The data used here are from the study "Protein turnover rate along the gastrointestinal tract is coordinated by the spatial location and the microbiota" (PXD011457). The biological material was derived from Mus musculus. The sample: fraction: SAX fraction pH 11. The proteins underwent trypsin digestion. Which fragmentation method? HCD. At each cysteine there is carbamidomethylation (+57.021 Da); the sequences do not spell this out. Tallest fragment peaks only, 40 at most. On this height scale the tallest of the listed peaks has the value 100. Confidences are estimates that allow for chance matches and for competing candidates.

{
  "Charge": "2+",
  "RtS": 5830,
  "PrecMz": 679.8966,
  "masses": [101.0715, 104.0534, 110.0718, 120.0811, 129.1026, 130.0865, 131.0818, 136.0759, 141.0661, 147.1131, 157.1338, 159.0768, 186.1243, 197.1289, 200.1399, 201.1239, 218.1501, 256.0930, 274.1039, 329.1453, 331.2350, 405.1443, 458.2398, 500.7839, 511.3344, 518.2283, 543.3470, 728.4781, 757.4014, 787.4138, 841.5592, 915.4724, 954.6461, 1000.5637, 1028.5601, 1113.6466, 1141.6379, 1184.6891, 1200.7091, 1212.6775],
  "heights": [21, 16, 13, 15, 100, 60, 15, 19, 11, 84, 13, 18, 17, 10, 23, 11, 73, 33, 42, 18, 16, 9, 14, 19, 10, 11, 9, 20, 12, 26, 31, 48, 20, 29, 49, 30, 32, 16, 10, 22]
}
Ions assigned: imm Q = 101.07, imm M = 104.05, y1-H2O = 129.10, y1-NH3 = 130.09, a2 = 131.08, b2-H2O = 141.07, y1 = 147.11, b2 = 159.08, y2-H2O = 200.14, y2-NH3 = 201.12, y2 = 218.15, b3-H2O = 256.09, b3 = 274.10, y3 = 331.24, b4 = 405.14, b8++ = 458.24, internal LIRQ = 511.33, b5 = 518.23, y9++ = 543.35, y6 = 728.48, b7 = 787.41, y7 = 841.56, b8 = 915.47, y8 = 954.65, a9 = 1000.56, b9 = 1028.56, a10 = 1113.65, b10 = 1141.64, a11 = 1184.69, y10 = 1200.71, b11 = 1212.68
Rank 1: ASDMLIRQLLAK (0.99)
Modifications: none | Molecular formula: C59H107N17O17S | Share of listed intensity explained: 87% | Bonds covered: 10 of 11 | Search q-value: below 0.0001 | From protein: RNA-binding protein 25 (Rbm25, B2RY56) | Position in protein: 98-109 | Taxon: Mus musculus | Neutral mass: 1357.779 Da | Order not fixed by the main ion series: A1-S2